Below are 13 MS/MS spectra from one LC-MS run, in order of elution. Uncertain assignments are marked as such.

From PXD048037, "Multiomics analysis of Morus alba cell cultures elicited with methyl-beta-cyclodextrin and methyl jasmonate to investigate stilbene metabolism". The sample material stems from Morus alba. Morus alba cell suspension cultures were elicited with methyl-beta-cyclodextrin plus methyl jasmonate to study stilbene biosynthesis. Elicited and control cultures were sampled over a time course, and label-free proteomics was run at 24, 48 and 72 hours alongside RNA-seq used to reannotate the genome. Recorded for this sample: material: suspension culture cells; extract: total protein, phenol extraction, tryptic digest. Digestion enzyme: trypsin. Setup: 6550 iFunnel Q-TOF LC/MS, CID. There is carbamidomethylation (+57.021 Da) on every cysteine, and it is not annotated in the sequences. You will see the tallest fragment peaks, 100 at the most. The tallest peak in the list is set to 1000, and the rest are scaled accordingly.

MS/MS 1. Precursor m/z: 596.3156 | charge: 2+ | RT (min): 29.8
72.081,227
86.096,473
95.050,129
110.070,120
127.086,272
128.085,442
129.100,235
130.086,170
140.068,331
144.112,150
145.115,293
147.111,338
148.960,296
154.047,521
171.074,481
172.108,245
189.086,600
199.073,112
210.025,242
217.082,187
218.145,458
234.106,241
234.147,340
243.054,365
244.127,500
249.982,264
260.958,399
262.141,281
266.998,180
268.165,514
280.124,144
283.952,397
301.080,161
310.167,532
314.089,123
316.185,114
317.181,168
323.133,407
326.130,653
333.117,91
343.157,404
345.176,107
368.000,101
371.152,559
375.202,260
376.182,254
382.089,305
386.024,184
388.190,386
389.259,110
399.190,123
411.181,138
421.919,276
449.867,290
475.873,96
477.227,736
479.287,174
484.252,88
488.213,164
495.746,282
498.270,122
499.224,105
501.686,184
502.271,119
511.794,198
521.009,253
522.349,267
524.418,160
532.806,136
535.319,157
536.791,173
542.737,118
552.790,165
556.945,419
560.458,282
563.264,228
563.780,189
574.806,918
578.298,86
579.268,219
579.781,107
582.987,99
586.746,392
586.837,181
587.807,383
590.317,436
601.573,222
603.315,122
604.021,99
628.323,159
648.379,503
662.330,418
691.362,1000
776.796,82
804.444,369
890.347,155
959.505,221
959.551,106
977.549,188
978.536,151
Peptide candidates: unidentified

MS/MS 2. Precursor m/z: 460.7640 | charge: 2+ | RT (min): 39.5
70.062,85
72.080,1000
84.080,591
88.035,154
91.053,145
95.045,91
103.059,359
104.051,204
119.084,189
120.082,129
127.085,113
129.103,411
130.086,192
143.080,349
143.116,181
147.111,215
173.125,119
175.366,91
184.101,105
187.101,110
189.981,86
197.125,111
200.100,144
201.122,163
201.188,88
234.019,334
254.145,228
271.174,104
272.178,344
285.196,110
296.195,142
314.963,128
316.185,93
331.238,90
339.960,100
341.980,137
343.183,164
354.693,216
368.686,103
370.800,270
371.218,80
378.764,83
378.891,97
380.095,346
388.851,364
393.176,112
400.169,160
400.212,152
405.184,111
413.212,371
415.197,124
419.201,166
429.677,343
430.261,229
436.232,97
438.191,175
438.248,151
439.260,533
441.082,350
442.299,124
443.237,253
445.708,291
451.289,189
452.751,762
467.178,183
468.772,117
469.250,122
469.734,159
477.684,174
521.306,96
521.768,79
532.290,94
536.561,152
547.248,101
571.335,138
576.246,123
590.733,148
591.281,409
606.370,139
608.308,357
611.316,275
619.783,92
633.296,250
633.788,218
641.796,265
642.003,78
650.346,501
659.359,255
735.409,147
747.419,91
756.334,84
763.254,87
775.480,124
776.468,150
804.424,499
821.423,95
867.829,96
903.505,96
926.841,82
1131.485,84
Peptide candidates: not identified

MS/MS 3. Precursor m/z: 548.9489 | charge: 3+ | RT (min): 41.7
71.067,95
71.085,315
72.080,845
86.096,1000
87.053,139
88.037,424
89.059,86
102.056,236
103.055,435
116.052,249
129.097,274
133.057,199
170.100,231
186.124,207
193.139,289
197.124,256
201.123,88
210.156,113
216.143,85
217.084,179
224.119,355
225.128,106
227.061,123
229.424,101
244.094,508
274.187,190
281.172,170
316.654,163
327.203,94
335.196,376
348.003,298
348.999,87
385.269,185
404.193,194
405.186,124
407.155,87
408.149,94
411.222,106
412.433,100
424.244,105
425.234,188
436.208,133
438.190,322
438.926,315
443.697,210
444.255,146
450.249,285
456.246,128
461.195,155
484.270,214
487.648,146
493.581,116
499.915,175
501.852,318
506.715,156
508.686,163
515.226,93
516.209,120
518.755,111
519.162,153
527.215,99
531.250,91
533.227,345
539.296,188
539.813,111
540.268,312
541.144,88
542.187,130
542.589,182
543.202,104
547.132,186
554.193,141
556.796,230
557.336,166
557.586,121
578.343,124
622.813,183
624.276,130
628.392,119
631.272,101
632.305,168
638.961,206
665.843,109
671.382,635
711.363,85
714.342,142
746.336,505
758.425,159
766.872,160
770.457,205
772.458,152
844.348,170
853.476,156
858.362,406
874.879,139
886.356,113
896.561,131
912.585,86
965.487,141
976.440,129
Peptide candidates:
- RLSSINVENVES[+27.9949]NR (confidence 85%)
Molecular formula: C66H113N23O26
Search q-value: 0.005
Residues whose order the peaks leave open: R1-S4, S12-R14
Interpreted peaks:
404.193 → y3+
533.227 → y4+
632.305 → y5+
316.654 → y5++
746.336 → y6+
438.190 → y7++
444.255 → b4+
557.336 → b5+
671.382 → b6+
770.457 → b7+
450.249 → b8++
556.796 → b10++
515.226 → y4-H2O+
516.209 → y4-NH3+
858.362 → y7-NH3+
327.203 → INV internal
456.246 → INVE internal
72.080 → immonium V
86.096 → immonium L/I
102.056 → immonium E

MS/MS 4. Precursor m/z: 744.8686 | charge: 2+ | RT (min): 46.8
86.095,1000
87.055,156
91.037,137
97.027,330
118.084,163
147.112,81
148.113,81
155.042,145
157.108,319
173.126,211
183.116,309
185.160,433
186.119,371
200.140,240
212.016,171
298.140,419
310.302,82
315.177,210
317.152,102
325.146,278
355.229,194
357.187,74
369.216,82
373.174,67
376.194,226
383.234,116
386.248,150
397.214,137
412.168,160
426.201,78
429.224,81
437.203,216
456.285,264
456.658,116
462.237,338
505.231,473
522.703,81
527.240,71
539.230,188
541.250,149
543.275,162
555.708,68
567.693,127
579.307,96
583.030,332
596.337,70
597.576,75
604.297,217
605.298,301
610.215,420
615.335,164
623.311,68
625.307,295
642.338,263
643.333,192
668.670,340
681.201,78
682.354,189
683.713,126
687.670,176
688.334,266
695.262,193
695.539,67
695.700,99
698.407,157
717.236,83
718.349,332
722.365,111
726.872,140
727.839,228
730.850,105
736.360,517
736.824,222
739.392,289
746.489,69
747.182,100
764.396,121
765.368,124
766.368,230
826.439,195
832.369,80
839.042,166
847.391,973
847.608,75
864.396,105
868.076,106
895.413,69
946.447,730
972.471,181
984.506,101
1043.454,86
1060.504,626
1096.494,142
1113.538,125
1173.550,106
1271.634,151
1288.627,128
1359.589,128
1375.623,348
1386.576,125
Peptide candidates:
- LSS[+27.9949]INVENVESNR (confidence 75%)
- [+27.9949]-LSSINVENVESNR (confidence 5%)
- LS[+27.9949]SINVENVESNR (confidence 5%)
Too few site-determining ions to place the modification firmly.
Interpreted peaks (best match):
376.194 → y3+
505.231 → y4+
604.297 → y5+
718.349 → y6+
847.391 → y7+
946.447 → y8+
1060.504 → y9+
1288.627 → y11+
1375.623 → y12+
688.334 → y12++
543.275 → b5+
642.338 → b6+
984.506 → b9+
1113.538 → b10+
157.108 → y1-H2O+
183.116 → b2-H2O+
298.140 → b3-H2O+
625.307 → b6-NH3+
173.126 → a2+
736.360 → p-NH3++
86.095 → immonium L/I
87.055 → immonium N

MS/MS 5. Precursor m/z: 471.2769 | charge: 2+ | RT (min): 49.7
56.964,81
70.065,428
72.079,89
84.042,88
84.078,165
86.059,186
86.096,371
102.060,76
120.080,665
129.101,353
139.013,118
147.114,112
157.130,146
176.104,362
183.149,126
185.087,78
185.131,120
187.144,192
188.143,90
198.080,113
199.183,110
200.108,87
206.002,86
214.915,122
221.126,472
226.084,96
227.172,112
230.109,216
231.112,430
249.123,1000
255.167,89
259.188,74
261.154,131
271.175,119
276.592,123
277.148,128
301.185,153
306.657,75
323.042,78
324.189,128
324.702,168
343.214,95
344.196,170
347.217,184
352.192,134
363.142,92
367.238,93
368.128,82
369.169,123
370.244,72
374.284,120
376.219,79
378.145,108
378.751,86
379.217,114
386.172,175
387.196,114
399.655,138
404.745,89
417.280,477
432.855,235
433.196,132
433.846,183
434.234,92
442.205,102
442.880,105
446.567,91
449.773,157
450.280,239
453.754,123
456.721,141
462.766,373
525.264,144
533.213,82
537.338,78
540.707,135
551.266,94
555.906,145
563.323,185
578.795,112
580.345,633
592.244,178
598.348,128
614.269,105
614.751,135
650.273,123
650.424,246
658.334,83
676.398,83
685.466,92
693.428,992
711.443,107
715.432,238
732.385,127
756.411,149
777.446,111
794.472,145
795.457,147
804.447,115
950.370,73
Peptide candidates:
- FTIYVK[+43.0058]K (confidence 85%)
Molecular formula: C46H72N10O11
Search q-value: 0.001
Residues whose order the peaks leave open: V5-K6
Interpreted peaks:
147.114 → y1+
417.280 → y3+
580.345 → y4+
693.428 → y5+
347.217 → y5++
794.472 → y6+
249.123 → b2+
525.264 → b4+
129.101 → y1-H2O+
301.185 → y2-NH3+
563.323 → y4-NH3+
676.398 → y5-NH3+
777.446 → y6-NH3+
231.112 → b2-H2O+
344.196 → b3-H2O+
221.126 → a2+
462.766 → p-NH3++
72.079 → immonium V
86.096 → immonium L/I
120.080 → immonium F

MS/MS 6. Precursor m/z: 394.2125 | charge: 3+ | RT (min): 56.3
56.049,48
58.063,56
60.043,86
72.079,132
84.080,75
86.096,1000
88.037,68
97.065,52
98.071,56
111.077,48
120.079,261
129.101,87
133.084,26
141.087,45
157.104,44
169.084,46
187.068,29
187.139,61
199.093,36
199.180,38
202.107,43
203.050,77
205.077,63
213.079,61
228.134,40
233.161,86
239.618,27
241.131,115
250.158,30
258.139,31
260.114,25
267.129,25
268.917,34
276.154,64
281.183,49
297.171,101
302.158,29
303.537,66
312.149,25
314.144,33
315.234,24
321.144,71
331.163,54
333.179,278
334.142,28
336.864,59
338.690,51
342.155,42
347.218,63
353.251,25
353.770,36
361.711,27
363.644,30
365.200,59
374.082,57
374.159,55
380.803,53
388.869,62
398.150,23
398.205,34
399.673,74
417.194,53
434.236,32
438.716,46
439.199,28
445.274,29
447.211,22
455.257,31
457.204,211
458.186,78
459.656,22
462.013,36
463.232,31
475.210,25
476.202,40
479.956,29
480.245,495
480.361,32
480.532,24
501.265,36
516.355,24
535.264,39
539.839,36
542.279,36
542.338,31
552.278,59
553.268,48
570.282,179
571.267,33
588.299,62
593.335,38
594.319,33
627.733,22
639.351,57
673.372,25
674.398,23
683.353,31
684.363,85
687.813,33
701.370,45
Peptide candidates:
- DSK[+43.0058]TLLFGEK (confidence 50%)
- [+43.0058]-DSKTLLFGEK (confidence 35%)
Too few site-determining ions to place the modification firmly.
Interpreted peaks (best match):
276.154 → y2+
333.179 → y3+
480.245 → y4+
593.335 → y5+
297.171 → y5++
475.210 → b4+
588.299 → b5+
701.370 → b6+
129.101 → y1-H2O+
457.204 → b4-H2O+
458.186 → b4-NH3+
570.282 → b5-H2O+
571.267 → b5-NH3+
684.363 → b6-NH3+
334.142 → FGE internal
84.080 → immonium K-NH3
86.096 → immonium L/I
120.079 → immonium F

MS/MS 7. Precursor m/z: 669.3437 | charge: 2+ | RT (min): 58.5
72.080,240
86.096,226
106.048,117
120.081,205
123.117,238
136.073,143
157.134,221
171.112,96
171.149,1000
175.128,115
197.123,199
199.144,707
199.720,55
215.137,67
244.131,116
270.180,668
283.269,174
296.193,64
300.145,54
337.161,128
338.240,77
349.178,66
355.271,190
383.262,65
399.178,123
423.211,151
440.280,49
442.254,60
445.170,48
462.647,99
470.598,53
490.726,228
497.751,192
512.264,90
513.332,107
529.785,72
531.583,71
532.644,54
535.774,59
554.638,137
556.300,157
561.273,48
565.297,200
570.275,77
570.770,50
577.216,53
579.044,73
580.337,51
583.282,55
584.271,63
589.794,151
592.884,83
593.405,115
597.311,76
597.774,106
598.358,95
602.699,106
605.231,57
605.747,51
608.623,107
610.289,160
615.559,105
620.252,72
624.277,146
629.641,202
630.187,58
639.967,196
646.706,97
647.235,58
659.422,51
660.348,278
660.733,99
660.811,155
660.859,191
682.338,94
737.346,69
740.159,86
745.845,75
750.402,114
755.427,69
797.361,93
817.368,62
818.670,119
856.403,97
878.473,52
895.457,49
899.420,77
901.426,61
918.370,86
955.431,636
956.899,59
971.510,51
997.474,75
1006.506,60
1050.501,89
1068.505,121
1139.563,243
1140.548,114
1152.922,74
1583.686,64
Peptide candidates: unidentified

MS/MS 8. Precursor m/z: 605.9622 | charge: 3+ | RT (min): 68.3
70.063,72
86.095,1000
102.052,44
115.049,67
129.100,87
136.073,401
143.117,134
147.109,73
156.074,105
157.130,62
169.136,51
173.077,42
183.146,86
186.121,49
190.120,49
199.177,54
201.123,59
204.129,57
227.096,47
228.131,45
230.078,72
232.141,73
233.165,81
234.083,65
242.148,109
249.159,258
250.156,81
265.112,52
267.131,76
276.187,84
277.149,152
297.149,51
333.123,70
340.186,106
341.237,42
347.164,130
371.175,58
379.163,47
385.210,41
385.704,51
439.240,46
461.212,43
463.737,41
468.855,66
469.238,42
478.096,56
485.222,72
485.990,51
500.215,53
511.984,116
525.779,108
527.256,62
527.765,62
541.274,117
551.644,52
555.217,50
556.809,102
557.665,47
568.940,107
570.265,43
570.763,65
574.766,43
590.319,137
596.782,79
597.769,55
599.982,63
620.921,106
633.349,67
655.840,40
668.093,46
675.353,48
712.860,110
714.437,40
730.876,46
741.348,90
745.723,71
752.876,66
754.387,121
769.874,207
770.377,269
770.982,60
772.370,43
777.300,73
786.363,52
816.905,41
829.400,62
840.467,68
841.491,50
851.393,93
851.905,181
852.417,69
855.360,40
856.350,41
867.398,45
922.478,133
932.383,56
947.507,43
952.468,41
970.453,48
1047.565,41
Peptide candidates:
- IYDNMQ[+0.9840]KPAFIFDGR (confidence 85%)
- IYDN[+0.9840]MQKPAFIFDGR (confidence 15%)
Too few site-determining ions to place the modification firmly.
Molecular formula: C83H122N20O24S
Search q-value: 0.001
Residues whose order the peaks leave open: Q6-K7, P8-A9, F10-F12, G14-R15
Interpreted peaks (best match):
232.141 → y2+
347.164 → y3+
754.387 → y6+
922.478 → y8+
590.319 → y10++
655.840 → y11++
712.860 → y12++
770.377 → y13++
851.905 → y14++
277.149 → b2+
596.782 → b10-NH3++
249.159 → a2+
70.063 → immonium P
86.095 → immonium L/I
136.073 → immonium Y

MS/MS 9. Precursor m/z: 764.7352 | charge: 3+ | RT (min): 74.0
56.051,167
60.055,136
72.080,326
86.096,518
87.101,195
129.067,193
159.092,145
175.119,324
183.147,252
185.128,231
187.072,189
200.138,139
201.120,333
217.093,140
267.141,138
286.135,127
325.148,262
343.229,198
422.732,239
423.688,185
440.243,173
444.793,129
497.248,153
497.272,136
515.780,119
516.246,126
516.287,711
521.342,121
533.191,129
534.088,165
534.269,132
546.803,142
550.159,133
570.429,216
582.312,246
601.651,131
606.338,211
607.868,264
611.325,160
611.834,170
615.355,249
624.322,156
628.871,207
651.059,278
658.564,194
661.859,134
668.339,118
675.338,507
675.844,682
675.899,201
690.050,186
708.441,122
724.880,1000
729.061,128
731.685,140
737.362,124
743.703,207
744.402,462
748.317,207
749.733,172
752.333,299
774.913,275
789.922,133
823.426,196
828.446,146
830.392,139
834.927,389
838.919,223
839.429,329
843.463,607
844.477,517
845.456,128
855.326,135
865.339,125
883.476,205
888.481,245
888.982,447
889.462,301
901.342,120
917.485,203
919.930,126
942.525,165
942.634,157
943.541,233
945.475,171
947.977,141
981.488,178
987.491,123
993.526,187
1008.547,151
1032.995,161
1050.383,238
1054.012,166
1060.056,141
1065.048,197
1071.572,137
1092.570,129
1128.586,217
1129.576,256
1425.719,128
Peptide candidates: unidentified

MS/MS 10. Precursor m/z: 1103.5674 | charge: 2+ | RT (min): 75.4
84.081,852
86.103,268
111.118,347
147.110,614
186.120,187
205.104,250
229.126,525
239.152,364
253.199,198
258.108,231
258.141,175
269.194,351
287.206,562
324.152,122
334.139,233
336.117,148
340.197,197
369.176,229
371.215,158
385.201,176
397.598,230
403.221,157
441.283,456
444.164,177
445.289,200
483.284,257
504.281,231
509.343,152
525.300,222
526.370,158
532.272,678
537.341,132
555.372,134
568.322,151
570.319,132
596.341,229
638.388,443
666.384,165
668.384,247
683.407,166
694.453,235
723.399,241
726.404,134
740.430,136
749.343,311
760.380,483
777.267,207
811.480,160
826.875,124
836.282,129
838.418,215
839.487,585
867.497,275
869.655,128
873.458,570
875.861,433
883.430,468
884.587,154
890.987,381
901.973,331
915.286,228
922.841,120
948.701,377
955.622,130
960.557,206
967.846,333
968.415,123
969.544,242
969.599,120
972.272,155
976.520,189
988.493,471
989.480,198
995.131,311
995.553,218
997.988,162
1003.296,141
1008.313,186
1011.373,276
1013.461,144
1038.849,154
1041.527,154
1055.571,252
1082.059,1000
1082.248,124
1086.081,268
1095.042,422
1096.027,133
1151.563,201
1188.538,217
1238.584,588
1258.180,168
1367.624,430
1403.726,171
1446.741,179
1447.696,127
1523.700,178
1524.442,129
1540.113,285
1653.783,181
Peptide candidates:
- VLGK[+43.0058]LEGVESYDIDIEQQK (confidence 90%)
Molecular formula: C96H156N24O35
Residues whose order the peaks leave open: V1-K4, D14-I15, E16-Q18
Interpreted peaks:
147.110 → y1+
532.272 → y4+
760.380 → y6+
873.458 → y7+
988.493 → y8+
1151.563 → y9+
1238.584 → y10+
1367.624 → y11+
1523.700 → y13+
826.875 → y14++
883.430 → y15++
441.283 → b4+
683.407 → b6+
740.430 → b7+
839.487 → b8+
1055.571 → b10+
1446.741 → b13+
258.141 → y2-NH3+
537.341 → b5-NH3+
666.384 → b6-NH3+
723.399 → b7-NH3+
1095.042 → p-NH3++
84.081 → immonium K-NH3

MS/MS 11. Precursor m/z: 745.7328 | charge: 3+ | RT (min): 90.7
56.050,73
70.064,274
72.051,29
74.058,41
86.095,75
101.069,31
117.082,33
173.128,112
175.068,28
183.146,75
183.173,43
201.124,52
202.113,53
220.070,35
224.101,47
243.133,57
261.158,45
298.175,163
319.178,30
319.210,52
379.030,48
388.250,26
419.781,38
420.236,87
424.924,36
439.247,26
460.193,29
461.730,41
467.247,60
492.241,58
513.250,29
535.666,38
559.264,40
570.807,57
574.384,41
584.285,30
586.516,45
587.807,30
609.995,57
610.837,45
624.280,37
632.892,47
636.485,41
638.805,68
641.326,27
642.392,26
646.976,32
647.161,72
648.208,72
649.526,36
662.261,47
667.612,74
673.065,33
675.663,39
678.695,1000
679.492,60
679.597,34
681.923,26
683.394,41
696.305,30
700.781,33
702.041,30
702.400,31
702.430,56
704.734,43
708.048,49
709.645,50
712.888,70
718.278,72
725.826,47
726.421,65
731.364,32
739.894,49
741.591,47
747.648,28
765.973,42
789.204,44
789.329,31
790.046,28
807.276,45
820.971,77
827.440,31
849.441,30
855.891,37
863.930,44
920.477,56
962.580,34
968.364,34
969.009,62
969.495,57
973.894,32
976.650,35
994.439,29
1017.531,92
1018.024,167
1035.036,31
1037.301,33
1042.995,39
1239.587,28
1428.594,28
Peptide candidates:
- SLPPLFEETPNAVHELTIAR at M+1 (confidence 70%)
Interpreted peaks:
702.400 → y6+
420.236 → y7++
610.837 → y11++
863.930 → y15++
920.477 → y16++
969.009 → y17++
1017.531 → y18++
678.695 → y18+++
201.124 → b2+
298.175 → b3+
173.128 → a2+
70.064 → immonium P
86.095 → immonium L/I

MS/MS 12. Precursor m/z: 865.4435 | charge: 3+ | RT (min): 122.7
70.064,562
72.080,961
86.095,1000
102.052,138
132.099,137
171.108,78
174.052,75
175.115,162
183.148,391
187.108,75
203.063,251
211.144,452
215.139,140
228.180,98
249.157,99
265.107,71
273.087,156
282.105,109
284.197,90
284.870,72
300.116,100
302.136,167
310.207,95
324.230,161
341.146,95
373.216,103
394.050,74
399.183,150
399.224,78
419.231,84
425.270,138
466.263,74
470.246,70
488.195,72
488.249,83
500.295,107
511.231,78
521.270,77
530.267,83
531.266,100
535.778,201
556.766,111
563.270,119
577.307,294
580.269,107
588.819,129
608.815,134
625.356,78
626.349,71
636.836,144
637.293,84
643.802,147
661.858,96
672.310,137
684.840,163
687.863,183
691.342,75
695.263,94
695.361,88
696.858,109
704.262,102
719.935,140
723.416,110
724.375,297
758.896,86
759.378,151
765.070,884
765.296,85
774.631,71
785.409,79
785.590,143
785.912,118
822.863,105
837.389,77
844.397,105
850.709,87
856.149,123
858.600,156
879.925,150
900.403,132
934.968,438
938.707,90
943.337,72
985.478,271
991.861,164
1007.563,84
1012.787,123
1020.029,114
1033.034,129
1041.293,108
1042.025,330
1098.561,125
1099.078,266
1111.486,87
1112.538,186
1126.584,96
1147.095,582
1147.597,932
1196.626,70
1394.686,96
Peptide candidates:
- SDVPIITPNELAEADGLLFGFPTR + a sodium ion in place of a proton (+21.982 Da) (site open) (confidence 40%)
Interpreted peaks:
373.216 → y3+
577.307 → y5+
724.375 → y6+
419.231 → y7++
1007.563 → y9+
934.968 → y17++
985.478 → y18++
1042.025 → y19++
1098.561 → y20++
1147.095 → y21++
1196.626 → y22++
203.063 → b2+
302.136 → b3+
399.183 → b4+
625.356 → b6+
1126.584 → y10-H2O+
1033.034 → y19-H2O++
284.197 → GLL internal
341.146 → PNE internal
70.064 → immonium P
72.080 → immonium V
86.095 → immonium L/I
1147.597 → y21++ iso1

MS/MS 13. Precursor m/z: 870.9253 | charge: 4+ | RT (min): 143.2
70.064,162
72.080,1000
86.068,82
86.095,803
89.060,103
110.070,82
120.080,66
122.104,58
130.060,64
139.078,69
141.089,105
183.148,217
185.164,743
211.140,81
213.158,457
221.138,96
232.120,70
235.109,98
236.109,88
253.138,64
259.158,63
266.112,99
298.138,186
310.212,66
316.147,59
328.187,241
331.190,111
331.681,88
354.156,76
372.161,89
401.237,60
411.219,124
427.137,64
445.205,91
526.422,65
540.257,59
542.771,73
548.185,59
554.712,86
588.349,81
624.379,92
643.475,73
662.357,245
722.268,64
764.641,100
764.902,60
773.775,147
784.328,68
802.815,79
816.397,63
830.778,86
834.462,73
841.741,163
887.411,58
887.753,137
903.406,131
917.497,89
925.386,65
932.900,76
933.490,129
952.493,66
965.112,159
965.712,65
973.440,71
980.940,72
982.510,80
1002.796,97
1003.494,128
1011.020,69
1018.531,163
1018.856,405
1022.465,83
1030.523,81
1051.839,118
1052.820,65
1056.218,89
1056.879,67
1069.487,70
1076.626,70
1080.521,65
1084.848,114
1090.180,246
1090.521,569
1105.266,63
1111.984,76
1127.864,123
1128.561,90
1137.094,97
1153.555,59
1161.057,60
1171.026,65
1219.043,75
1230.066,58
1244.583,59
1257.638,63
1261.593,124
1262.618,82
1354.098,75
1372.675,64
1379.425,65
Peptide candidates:
- VLDFLSFHPESMLTFAWLFDDVGIPINYR and a potassium ion in place of a proton (+37.956 Da), position not fixed by the fragments (confidence 30%)
Interpreted peaks:
662.357 → y5+
331.681 → y5++
542.771 → y9++
1261.593 → y21++
965.112 → y24+++
1002.796 → y25+++
1051.839 → y26+++
1090.180 → y27+++
1127.864 → y28+++
213.158 → b2+
328.187 → b3+
588.349 → b5+
1030.523 → y17-H2O++
185.164 → a2+
70.064 → immonium P
72.080 → immonium V
86.095 → immonium L/I
110.070 → immonium H
120.080 → immonium F
1090.521 → y27+++ iso1